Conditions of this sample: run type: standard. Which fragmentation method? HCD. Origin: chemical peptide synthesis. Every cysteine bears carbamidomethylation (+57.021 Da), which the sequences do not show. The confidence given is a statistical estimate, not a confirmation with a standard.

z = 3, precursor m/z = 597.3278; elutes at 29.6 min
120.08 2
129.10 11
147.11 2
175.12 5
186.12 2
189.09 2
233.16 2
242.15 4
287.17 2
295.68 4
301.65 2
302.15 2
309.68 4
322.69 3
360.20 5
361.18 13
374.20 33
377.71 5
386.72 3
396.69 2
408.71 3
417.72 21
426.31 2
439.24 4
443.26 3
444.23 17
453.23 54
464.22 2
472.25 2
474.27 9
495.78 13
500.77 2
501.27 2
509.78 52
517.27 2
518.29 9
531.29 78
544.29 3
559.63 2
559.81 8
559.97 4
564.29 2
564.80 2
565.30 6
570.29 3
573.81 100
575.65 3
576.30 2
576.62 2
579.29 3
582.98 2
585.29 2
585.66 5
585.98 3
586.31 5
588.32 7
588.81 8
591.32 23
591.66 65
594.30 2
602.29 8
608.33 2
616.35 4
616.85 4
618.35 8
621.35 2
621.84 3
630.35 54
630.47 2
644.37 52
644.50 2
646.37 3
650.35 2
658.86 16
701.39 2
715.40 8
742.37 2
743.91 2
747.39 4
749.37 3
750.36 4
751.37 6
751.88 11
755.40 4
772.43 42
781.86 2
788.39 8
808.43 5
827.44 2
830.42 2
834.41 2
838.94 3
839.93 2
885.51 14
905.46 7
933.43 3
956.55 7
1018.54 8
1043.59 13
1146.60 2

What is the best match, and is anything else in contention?
#1 LPRNHESALQLGLGER | high

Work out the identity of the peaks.
* 175.12 = y1
* 361.18 = y3
* 474.27 = y4
* 531.29 = y5
* 644.37 = y6
* 322.69 = y6(2+)
* 772.43 = y7
* 386.72 = y7(2+)
* 885.51 = y8
* 443.26 = y8(2+)
* 956.55 = y9
* 1043.59 = y10
* 838.94 = y15(2+)
* 559.63 = y15(3+)
* 618.35 = b5
* 309.68 = b5(2+)
* 747.39 = b6
* 374.20 = b6(2+)
* 417.72 = b7(2+)
* 905.46 = b8
* 453.23 = b8(2+)
* 1018.54 = b9
* 509.78 = b9(2+)
* 1146.60 = b10
* 573.81 = b10(2+)
* 630.35 = b11(2+)
* 658.86 = b12(2+)
* 715.40 = b13(2+)
* 743.91 = b14(2+)
* 808.43 = b15(2+)
* 755.40 = y7-NH3
* 377.71 = y7-H2O(2+)
* 408.71 = b7-H2O(2+)
* 444.23 = b8-H2O(2+)
* 500.77 = b9-H2O(2+)
* 501.27 = b9-NH3(2+)
* 564.80 = b10-H2O(2+)
* 621.35 = b11-H2O(2+)
* 591.32 = prec-H2O(3+)
* 591.66 = prec-NH3(3+)
* 242.15 = LQ internal
* 559.97 = y15(3+)+i